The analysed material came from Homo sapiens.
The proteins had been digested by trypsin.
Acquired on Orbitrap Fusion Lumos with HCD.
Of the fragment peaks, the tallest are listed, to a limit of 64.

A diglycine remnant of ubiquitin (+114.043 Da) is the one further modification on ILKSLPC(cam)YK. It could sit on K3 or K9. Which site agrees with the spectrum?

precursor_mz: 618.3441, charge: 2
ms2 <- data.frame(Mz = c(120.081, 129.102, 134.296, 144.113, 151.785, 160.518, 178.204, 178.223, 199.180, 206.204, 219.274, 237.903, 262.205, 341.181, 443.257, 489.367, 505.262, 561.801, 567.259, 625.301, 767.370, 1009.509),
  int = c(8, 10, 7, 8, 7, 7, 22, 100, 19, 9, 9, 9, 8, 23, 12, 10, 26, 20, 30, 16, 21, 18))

The site is K3, and the peptide is written ILK(gg)SLPC(cam)YK. K3 fits y_4 at 567.259 and y_6 at 767.370; the alternative, K9, fails to.

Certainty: confident
Fragment annotation: 567.26 is y_4, 767.37 is y_6, 1009.51 is y_7, 505.26 is y_7^2, 561.80 is y_8^2, 129.10 is y_1-H2O, 199.18 is a_2, 443.26 is int LK(gg)S